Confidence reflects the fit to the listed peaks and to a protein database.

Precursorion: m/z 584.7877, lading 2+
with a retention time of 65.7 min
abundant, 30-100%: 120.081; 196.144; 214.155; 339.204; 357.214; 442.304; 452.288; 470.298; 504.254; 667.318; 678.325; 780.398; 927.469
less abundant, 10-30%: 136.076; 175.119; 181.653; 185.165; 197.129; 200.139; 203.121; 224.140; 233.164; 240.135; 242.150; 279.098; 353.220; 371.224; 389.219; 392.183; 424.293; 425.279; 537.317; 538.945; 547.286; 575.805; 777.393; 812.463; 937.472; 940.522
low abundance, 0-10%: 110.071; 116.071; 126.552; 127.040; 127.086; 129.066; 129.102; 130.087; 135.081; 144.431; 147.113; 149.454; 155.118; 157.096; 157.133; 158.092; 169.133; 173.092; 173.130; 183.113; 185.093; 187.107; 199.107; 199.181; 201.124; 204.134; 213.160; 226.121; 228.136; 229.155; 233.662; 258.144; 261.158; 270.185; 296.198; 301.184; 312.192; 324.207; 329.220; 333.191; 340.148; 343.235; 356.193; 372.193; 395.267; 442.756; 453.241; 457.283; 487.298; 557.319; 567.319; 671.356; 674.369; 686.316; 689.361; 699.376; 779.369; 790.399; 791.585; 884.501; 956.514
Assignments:
  136.076 imm Y
  158.092 y1-NH3
  175.119 y1
  279.098 b2
  392.183 b3
  547.286 y5
  678.325 y6
  777.393 y7
Candidates, best first:
1. YDIVMPTSSR, 90%
Error: +1.2 ppm
Explained intensity: 11%
Bonds covered: 5 of 9
Protein: L-cysteine desulfhydrase Cds1 (cds1, O69652)
Position in protein: 243-252
Organism: Mycobacterium tuberculosis
Observed mass: 1167.561 Da

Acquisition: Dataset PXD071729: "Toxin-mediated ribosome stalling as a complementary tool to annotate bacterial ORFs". The sample was obtained from Mycobacterium tuberculosis H37Rv. Protease used: trypsin. Tandem mass spectra were obtained on Orbitrap Eclipse.